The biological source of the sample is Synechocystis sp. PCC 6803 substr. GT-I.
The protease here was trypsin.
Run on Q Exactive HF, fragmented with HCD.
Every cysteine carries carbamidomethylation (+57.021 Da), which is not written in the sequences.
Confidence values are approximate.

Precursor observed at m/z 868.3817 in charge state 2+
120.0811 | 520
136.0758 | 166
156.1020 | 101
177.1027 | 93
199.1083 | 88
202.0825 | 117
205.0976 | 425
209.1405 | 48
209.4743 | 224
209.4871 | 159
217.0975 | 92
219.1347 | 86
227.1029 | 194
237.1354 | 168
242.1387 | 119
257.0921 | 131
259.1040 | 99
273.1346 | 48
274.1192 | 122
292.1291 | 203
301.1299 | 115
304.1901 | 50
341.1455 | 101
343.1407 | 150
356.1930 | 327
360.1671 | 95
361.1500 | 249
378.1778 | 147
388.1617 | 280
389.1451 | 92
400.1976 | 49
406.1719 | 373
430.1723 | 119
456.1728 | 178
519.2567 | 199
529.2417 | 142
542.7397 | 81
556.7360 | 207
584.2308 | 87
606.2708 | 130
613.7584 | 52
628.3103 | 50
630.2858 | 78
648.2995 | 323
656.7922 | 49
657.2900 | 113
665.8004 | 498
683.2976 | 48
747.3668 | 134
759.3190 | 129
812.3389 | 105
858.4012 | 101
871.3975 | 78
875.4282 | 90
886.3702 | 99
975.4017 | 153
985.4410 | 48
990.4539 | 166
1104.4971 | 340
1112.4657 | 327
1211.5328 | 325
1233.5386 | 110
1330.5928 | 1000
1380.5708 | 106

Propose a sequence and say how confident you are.
FGSNPENDQVEYHVT
ID confidence: 99%

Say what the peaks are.
120.0811: imm. F
136.0758: imm. Y
177.1027: a2
199.1083: internal-PE-28
202.0825: internal-SN
205.0976: b2
209.1405: internal-HV-28
219.1347: y2
227.1029: internal-PE
237.1354: internal-HV
259.1040: internal-GSN
273.1346: internal-YH-28
274.1192: b3-18
292.1291: b3
301.1299: internal-YH
341.1455: internal-NPE
356.1930: y3
378.1778: a4
388.1617: b4-18
389.1451: b4-17
400.1976: internal-YHV
406.1719: b4
430.1723: internal-EYH
456.1728: internal-PEND
519.2567: y4
529.2417: internal-VEYH
584.2308: internal-PENDQ
630.2858: y5-18
648.2995: y5
656.7922: y11-18^2+
657.2900: y11-17^2+
665.8004: y11^2+
683.2976: internal-PENDQV
747.3668: y6
759.3190: b13^2+
858.4012: y7-17
875.4282: y7
990.4539: y8
1104.4971: y9
1233.5386: y10
1330.5928: y11
1380.5708: b12